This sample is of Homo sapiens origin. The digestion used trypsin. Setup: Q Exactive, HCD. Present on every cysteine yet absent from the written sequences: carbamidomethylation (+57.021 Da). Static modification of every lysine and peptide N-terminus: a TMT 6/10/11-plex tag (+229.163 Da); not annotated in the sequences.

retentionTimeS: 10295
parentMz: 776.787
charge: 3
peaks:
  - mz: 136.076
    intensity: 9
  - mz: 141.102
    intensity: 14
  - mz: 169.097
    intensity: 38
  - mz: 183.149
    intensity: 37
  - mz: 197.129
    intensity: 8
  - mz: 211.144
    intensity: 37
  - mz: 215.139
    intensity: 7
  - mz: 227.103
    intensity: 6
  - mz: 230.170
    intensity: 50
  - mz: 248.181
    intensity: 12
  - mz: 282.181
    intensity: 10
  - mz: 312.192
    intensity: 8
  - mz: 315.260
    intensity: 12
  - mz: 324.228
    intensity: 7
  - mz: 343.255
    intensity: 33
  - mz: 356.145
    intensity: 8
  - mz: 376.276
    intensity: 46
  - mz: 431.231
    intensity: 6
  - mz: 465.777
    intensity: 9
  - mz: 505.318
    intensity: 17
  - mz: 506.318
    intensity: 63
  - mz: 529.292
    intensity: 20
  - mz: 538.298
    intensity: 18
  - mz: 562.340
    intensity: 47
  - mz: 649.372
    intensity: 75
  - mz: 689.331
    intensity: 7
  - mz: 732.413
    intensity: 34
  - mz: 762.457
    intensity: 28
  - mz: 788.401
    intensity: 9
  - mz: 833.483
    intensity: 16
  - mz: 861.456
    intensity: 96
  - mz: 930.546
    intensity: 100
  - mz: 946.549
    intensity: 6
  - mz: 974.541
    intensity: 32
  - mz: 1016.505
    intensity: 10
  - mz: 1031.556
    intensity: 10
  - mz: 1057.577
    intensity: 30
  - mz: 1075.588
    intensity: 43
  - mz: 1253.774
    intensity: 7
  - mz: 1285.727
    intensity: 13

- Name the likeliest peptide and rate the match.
  IYPEEITPLLPAISGEK, 99%

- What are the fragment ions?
  930.546 y7+, 861.456 b5+, 649.372 y4+, 506.318 b2+, 230.170 tag ion, 562.340 y3+, 376.276 y1+, 1075.588 b7+, 169.097 int. PA, 183.149 int. PL-CO, 211.144 int. PL, 732.413 b4+, 343.255 b1+, 974.541 b6+, 1057.577 b7-H2O+, 762.457 y5+, 505.318 y2+, 141.102 int. PA-CO, 1285.727 b9+, 315.260 a1+, 282.181 int. LPA, 136.076 Imm-Y, 465.777 y7++, 197.129 int. IT-H2O, 356.145 int. PEE, 312.192 int. ITP, 324.228 int. PLL, 1253.774 y10+, 215.139 int. IT, 946.549 a6+, 227.103 int. PE

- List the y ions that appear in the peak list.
  y1, y2, y3, y4, y5, y7 and y10.

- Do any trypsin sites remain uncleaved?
  The peptide contains none.

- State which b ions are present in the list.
  b1, b2, b4, b5, b6, b7 and b9.

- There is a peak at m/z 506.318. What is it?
  m/z 506.318 = b2+; the first 2 residues (IY), charge 1+.